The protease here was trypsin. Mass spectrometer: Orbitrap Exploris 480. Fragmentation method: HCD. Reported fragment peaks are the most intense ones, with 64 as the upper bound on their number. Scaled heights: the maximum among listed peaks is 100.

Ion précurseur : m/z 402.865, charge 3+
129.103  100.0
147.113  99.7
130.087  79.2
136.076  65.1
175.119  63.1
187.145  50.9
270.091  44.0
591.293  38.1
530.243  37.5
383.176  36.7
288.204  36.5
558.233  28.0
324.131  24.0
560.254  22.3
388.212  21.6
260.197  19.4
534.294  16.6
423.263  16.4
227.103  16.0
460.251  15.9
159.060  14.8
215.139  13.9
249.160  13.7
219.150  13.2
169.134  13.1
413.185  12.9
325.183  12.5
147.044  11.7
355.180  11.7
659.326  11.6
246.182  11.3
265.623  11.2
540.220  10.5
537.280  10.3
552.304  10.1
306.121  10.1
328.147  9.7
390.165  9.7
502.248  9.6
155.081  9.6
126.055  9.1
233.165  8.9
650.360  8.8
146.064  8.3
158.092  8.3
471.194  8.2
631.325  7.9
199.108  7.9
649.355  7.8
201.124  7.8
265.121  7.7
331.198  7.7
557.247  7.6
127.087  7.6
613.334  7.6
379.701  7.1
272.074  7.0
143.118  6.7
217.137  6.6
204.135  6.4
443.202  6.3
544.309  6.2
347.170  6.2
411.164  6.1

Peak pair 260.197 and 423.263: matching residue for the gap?
The residue mass of tyrosine (Y) is 163.063, which matches the gap of 163.066.

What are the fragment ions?
147.113 is y1+ | 260.197 is y2+ | 423.263 is y3+ | 552.304 is y4+ | 649.355 is y5+ | 325.183 is y5++ | 324.131 is b3+ | 558.233 is b5+ | 328.147 is b6++ | 129.103 is y1-H2O+ | 130.087 is y1-NH3+ | 534.294 is y4-H2O+ | 502.248 is y8-NH3++ | 306.121 is b3-H2O+ | 540.220 is b5-H2O+ | 390.165 is PEY internal | 136.076 is imm. Y

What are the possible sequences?
GEHFSPEYLK
ID confidence: almost certain, 99%
Close rivals: none in contention